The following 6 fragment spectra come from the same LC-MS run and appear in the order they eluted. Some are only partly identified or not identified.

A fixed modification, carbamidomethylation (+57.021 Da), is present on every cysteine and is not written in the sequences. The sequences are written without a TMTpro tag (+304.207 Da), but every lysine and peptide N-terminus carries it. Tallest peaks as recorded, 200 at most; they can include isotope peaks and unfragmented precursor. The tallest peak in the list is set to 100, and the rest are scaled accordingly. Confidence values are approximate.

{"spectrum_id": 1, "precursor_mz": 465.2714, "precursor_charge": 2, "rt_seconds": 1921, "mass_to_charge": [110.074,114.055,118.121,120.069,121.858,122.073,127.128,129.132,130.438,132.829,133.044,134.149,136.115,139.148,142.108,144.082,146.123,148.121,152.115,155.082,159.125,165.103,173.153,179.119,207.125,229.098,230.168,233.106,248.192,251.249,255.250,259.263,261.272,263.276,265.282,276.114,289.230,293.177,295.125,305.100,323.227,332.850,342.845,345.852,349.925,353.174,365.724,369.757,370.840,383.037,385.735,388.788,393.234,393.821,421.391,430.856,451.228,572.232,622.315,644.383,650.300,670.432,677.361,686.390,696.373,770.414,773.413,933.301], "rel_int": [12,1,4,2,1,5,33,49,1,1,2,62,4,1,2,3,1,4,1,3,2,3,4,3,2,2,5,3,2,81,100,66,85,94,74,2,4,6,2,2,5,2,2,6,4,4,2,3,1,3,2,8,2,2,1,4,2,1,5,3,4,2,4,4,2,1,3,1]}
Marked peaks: none
Putative IDs: no reliable match

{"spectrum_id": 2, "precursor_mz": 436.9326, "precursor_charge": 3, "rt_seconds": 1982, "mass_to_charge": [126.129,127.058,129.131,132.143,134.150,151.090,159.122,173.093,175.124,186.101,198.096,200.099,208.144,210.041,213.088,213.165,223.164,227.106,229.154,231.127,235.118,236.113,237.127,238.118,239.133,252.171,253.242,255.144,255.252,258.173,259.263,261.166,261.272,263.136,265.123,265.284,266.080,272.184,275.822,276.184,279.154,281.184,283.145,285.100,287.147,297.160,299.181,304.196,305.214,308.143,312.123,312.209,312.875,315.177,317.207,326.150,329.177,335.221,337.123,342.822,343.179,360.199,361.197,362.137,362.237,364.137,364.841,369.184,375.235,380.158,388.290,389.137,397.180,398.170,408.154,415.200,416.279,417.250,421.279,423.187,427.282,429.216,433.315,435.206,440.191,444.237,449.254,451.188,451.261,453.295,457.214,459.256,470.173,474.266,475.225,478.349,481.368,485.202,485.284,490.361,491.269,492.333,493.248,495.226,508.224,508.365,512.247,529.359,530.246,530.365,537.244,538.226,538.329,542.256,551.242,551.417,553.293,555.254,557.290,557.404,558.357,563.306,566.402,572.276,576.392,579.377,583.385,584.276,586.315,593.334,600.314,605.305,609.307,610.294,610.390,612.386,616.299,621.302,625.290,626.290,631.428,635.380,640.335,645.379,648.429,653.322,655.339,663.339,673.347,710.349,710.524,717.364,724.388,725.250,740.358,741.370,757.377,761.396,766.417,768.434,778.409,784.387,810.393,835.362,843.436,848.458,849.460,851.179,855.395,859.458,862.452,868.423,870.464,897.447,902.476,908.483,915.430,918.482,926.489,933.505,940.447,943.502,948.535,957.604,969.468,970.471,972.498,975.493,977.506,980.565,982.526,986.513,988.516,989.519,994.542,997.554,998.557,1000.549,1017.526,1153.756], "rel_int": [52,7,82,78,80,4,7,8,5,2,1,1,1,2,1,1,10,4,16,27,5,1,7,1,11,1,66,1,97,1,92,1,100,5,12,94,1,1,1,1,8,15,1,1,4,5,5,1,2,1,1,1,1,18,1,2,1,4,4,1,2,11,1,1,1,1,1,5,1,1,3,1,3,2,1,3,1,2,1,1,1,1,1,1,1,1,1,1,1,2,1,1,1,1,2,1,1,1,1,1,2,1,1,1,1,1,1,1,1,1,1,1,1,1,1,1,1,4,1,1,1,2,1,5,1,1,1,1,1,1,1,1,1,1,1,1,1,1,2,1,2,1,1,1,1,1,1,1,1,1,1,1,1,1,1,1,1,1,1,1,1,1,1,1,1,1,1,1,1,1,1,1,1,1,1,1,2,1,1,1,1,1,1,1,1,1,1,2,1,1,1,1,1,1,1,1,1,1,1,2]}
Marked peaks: none
Putative IDs: none found

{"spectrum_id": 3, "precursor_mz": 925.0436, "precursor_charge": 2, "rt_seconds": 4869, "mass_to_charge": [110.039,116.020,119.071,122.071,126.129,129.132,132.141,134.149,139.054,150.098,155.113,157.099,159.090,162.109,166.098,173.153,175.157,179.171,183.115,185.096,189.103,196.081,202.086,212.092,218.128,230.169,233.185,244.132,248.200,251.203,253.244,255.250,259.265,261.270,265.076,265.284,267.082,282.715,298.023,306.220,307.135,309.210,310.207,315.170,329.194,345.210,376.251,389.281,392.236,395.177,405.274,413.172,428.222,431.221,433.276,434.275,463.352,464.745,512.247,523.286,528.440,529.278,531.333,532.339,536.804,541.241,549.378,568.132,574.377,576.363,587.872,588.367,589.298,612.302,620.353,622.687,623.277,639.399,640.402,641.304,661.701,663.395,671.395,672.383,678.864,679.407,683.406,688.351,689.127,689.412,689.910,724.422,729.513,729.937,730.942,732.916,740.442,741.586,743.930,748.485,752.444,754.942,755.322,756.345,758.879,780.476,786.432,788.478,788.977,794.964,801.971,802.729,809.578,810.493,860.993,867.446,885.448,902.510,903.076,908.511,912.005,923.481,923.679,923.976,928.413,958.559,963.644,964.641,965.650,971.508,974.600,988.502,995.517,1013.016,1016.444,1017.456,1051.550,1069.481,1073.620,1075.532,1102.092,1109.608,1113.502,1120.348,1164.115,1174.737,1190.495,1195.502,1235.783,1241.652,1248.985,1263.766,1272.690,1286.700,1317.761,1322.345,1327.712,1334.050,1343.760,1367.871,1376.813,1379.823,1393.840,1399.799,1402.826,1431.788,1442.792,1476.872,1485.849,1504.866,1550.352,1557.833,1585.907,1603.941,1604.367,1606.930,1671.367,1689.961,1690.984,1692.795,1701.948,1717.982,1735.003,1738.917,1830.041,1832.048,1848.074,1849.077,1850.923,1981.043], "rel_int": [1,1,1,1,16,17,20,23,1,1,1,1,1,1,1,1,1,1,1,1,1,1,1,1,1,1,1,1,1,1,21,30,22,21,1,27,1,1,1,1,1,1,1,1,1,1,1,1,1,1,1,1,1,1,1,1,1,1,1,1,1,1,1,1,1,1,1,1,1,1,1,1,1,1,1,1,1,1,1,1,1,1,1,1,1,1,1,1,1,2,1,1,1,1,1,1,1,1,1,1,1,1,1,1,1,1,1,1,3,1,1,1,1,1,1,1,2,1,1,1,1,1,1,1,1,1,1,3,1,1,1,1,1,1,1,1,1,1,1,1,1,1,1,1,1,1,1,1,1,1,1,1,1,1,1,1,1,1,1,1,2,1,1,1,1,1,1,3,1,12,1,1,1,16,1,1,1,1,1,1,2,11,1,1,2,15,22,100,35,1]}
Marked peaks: none
Putative IDs: unknown

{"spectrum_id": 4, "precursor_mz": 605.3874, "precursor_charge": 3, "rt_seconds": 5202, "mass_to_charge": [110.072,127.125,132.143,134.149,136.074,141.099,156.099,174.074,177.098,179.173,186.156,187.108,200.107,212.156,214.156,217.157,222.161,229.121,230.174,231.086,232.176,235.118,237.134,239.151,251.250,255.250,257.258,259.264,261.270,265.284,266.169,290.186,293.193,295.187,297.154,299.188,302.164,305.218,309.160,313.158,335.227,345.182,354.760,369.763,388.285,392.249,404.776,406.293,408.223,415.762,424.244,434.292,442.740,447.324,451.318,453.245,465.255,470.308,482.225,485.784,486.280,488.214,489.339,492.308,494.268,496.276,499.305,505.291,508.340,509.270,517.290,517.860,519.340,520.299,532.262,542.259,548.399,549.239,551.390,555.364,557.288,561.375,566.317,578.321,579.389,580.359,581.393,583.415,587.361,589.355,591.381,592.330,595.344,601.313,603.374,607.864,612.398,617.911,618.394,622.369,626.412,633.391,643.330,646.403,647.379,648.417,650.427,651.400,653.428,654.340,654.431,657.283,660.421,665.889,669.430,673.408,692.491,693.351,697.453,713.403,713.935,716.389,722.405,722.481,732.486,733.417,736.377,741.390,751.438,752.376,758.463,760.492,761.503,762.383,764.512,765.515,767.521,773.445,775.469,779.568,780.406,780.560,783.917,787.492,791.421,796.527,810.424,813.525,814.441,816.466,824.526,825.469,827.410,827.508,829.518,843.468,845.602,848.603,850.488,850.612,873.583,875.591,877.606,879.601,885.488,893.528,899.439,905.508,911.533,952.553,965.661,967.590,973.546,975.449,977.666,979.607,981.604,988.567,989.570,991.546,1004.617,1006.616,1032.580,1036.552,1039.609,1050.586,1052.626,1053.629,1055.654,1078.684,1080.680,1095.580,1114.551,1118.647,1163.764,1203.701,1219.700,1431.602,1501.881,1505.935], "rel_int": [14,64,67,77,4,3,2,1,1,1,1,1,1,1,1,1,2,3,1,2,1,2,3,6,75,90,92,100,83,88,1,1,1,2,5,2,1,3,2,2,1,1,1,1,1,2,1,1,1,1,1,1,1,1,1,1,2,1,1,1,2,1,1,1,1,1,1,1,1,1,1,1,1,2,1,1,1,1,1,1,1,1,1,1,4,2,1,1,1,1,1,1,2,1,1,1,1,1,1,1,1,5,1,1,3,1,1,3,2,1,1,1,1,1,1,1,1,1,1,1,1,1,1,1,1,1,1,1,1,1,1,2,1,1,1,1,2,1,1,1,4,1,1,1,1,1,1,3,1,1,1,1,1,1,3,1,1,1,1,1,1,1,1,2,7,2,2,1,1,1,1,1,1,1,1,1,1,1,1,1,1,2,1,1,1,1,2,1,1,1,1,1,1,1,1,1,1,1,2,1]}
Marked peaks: 451.32 = y1 +K, 580.36 = y2 +E, 651.40 = y3 +A, 893.53 = y5 +IE, 1006.62 = y6 +L, 404.78 = b2++ +KA, 517.86 = b4++ +LI, 1163.76 = b5 +E, 617.91 = b6++ +A, 434.29 = y1-NH3, 633.39 = y3-H2O, 673.41 = b7-H2O++, 780.56 = a2, 127.13 = reporter, 132.14 = reporter, 134.15 = reporter
Putative IDs: {"KALIEAEK": "weak"}

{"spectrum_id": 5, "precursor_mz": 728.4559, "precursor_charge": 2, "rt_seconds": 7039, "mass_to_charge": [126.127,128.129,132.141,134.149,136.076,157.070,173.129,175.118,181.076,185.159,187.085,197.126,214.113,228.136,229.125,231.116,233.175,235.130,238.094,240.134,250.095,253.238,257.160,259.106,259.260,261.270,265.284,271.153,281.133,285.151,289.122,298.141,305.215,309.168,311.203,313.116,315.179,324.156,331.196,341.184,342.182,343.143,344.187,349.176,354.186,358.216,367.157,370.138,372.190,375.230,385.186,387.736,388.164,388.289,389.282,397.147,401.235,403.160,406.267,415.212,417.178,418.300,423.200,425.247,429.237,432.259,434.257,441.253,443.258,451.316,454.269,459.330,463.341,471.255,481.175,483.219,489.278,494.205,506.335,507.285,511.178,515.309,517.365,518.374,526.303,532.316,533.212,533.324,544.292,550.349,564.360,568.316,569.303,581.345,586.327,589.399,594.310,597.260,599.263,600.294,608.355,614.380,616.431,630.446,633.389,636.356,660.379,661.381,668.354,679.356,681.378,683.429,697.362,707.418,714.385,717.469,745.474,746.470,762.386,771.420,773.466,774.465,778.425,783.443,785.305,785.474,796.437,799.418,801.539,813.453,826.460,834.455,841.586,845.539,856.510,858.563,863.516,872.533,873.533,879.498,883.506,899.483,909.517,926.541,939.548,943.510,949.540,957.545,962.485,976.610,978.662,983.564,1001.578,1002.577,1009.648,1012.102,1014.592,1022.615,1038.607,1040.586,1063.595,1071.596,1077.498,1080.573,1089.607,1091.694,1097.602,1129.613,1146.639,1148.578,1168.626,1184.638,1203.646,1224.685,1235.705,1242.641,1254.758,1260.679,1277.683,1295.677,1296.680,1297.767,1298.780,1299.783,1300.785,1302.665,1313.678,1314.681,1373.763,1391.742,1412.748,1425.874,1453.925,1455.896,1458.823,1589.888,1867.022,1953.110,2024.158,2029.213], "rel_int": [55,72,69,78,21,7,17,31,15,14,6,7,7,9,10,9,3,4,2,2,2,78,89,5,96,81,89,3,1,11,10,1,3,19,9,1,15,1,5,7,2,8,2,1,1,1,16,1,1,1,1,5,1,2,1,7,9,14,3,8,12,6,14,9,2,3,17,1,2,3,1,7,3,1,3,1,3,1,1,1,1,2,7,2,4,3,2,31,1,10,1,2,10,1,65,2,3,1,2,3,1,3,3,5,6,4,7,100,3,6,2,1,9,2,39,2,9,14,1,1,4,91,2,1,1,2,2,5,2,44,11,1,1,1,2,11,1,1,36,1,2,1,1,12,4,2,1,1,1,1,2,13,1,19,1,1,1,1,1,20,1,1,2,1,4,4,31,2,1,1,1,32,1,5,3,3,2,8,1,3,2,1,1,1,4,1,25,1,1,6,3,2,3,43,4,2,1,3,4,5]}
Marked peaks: none
Putative IDs: no confident match

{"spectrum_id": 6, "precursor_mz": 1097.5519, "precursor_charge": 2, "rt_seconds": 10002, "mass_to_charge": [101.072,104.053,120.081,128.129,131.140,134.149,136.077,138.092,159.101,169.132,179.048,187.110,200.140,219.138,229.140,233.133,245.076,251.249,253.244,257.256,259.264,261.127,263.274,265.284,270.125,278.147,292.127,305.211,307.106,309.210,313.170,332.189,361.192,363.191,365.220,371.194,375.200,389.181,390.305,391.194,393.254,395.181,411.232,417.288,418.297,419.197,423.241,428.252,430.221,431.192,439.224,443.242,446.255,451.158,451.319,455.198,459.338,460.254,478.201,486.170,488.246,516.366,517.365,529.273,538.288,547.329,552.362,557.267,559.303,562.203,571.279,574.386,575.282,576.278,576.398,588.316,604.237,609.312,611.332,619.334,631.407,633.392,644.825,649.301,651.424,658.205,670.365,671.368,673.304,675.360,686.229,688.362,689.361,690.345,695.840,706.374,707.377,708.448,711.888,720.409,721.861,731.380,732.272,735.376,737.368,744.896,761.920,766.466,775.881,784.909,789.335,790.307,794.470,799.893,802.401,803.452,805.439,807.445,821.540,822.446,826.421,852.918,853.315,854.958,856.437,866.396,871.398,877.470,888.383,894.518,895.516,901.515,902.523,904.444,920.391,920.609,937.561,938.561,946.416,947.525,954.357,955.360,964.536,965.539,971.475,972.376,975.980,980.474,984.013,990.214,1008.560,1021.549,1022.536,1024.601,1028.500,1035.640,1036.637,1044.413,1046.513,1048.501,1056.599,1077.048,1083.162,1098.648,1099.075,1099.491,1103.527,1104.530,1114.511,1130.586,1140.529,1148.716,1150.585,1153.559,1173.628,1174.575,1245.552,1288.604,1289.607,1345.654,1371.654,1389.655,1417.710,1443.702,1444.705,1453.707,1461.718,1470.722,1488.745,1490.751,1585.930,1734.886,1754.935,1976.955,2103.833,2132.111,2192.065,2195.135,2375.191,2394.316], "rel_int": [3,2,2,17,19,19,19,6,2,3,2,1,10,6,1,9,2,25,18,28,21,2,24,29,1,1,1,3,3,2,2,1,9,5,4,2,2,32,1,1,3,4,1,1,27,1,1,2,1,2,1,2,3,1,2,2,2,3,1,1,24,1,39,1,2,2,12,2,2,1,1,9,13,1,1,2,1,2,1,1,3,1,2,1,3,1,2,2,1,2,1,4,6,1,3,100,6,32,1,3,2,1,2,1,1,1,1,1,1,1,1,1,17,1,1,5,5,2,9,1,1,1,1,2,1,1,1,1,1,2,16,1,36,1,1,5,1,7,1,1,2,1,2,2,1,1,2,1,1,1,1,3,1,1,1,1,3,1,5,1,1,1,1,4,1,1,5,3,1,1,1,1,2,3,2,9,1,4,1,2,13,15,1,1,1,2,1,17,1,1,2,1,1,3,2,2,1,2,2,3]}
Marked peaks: none
Putative IDs: not identified

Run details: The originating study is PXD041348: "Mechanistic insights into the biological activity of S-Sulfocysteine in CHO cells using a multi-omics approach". Source organism: Cricetulus griseus. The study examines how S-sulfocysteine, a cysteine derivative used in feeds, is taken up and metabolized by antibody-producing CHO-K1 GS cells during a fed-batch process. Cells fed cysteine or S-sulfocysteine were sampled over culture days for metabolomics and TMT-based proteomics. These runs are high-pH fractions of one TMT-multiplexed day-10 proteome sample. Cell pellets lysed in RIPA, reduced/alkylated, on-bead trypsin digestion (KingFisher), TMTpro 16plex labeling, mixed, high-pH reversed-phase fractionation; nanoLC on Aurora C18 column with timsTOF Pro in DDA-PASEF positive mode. The sample: run type: fraction series; strain: CHO-K1 GS; material: cells; extract: tryptic peptides, high pH reversed-phase fraction; fraction: fraction 3. Peptides were produced with trypsin as the protease. Instrument: timsTOF Pro.